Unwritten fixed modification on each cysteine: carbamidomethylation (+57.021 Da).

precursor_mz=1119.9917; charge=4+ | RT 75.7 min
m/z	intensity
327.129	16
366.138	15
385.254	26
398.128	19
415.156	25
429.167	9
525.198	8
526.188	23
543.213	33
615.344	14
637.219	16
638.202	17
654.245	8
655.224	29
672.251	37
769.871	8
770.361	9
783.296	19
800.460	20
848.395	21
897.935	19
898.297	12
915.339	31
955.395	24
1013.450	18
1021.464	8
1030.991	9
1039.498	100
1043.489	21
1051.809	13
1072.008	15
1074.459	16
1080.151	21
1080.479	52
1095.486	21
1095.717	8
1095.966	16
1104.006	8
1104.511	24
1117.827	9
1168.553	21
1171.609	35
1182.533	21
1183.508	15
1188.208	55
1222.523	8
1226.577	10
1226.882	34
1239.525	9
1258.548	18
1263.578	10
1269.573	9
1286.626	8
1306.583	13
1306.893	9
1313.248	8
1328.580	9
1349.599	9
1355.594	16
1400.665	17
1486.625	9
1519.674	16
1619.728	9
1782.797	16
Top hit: DQGNQEQDPNISNGEEEEEKEPGEVGTHNDNQEGKTELPR [0.90]
PTMs: none
Chemical formula: C179H278N56O79
Calculated mass: 4475.9458 Da
Precursor error: -1.8 ppm
Explained intensity: 61%
Precursor neutral mass: 4475.938 Da
Order taken from the database: D1-N4, P9-N10, S12-K20, P22-E24, G26-H28, N31-Q32, G34-K35, T36-E37, L38-R40
Annotation:
327.129	16	int(DPN)
366.138	15	?
385.254	26	y3
398.128	19	b4-NH3
415.156	25	b4
429.167	9	?
525.198	8	b5-H2O
526.188	23	b5-NH3
543.213	33	b5
615.344	14	y5
637.219	16	?
638.202	17	?
654.245	8	b6-H2O
655.224	29	b6-NH3
672.251	37	b6
769.871	8	?
770.361	9	?
783.296	19	b7-NH3
800.460	20	y7
848.395	21	y15²⁺
897.935	19	y16²⁺
898.297	12	?
915.339	31	b8
955.395	24	?
1013.450	18	?
1021.464	8	?
1030.991	9	y19-NH3²⁺
1039.498	100	y19²⁺
1043.489	21	?
1051.809	13	?
1072.008	15	?
1074.459	16	?
1080.151	21	y29³⁺
1080.479	52	y29³⁺ M+1
1095.486	21	y20-NH3²⁺
1095.717	8	?
1095.966	16	?
1104.006	8	y20²⁺
1104.511	24	?
1117.827	9	y30³⁺
1168.553	21	?
1171.609	35	y10
1182.533	21	?
1183.508	15	b32³⁺
1188.208	55	y32³⁺
1222.523	8	?
1226.577	10	y33³⁺
1226.882	34	?
1239.525	9	b11
1258.548	18	?
1263.578	10	?
1269.573	9	?
1286.626	8	y11
1306.583	13	?
1306.893	9	?
1313.248	8	?
1328.580	9	?
1349.599	9	?
1355.594	16	?
1400.665	17	y12
1486.625	9	?
1519.674	16	?
1619.728	9	y29²⁺
1782.797	16	?

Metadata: The study covers Macaca mulatta and Rattus norvegicus. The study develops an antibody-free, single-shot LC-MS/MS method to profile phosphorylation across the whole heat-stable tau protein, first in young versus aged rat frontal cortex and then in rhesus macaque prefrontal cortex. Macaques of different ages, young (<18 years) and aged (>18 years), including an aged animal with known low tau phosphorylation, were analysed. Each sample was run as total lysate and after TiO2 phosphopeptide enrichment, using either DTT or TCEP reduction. Recorded for this sample: material: dorsolateral prefrontal cortex; time: 7 years of age; age group: young; extract: heat-stable fraction, TiO2 phosphopeptide enrichment. Enzymatic digestion was performed using trypsin. For these measurements the instrument was Q Exactive.